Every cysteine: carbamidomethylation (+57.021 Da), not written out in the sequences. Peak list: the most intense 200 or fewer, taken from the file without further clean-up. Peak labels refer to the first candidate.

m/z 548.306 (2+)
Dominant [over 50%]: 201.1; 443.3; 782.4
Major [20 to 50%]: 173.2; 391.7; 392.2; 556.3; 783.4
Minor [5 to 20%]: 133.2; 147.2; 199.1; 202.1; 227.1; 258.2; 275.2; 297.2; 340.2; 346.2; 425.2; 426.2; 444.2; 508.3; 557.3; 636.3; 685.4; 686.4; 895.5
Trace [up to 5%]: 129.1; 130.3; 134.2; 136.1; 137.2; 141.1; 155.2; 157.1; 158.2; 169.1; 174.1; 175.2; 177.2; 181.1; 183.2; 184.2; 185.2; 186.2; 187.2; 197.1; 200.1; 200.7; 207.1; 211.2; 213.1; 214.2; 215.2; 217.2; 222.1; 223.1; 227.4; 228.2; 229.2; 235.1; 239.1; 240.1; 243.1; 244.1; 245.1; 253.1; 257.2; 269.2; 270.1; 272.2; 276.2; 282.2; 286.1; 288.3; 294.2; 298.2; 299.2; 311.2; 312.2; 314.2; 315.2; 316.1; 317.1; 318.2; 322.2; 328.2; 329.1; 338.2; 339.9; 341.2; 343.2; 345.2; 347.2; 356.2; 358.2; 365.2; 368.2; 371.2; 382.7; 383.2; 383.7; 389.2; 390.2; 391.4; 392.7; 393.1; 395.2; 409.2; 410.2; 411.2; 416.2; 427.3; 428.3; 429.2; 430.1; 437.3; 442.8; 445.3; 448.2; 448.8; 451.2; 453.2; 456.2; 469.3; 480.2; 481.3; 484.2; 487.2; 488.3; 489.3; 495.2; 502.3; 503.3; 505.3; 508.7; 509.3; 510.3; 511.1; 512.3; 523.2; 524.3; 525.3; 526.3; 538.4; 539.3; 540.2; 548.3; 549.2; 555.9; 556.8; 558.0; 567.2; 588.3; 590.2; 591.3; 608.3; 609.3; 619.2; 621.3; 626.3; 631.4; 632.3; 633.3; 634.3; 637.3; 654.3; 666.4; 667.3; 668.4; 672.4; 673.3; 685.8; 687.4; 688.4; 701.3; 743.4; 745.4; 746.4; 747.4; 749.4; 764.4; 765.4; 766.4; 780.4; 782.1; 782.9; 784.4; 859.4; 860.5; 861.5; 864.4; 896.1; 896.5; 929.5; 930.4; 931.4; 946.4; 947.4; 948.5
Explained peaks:
147.2,y1
275.2,y2
346.2,y3
443.3,y4
556.3,y5
685.4,y6
782.4,y7
391.7,y7²⁺
895.5,y8
201.1,b2
314.2,b3
129.1,y1-H2O
257.2,y2-H2O
425.2,y4-H2O
426.2,y4-NH3
667.3,y6-H2O
765.4,y7-NH3
173.2,a2
383.2,a4
427.3,y4-NH3 iso1
444.2,y4 iso1
668.4,y6-H2O iso1
766.4,y7-NH3 iso1
Top hit: AELPELPAQK
Probability: 99%
Runners-up: none
PTMs: none | Elemental formula: C49H82N12O16 | Calculated monoisotopic mass: 1094.5972 Da | Explained intensity: 51% | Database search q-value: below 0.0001 | From protein: Aspartyl/glutamyl-tRNA(Asn/Gln) amidotransferase subunit B (gatB, Q10XY9) | Taxon: Trichodesmium erythraeum | Residues the ladder does not order: A1-E2

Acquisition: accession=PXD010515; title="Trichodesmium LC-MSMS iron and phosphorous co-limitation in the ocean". Material from Trichodesmium erythraeum IMS101 was analysed. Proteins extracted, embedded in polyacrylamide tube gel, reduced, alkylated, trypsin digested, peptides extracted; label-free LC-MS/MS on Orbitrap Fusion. Sample details: strain: IMS101. Enzyme used for proteolysis: trypsin. Instrument = Orbitrap Fusion. Fragment m/z values are accurate only to about 0.5.